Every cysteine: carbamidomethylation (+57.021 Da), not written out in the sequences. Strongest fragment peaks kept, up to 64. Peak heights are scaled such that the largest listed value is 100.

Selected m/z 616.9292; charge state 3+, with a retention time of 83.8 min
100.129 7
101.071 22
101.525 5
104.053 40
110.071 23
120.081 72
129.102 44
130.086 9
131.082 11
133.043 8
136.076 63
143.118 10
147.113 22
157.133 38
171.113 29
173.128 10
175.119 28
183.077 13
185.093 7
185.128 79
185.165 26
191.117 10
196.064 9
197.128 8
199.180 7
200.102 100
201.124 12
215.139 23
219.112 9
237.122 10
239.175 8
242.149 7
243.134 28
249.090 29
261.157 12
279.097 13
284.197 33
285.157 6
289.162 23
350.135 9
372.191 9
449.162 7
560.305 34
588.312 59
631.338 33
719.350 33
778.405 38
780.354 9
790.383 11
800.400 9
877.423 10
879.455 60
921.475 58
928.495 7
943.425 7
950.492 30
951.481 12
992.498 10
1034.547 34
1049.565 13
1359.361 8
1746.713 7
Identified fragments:
175.119 → y1+ +R
289.162 → y2+ +N
588.312 → y5+ +GIE
719.350 → y6+ +M
790.383 → y7+ +A
877.423 → y8+ +S
279.097 → b2+ +YD
350.135 → b3+ +A
104.053 → Imm-M
120.081 → Imm-F
136.076 → Imm-Y
Top hit: YDAFGEDSSSAMGIENR
Posterior probability: 99%
Alternatives: n/a
Elemental formula: C76H113N21O31S | Share of listed intensity explained: 25% | Bonds covered: 8 of 16 | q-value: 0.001 | Species: Mus musculus | Precursor neutral mass: 1847.766 Da | Order not shown by the fragments: Y1-D2, F4-S9, G13-E15

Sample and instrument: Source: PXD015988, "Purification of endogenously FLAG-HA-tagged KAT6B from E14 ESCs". The material is from Mus musculus. Protease for the digest: trypsin. Mass spectrometer: Orbitrap Fusion Lumos. Fragmentation method: HCD.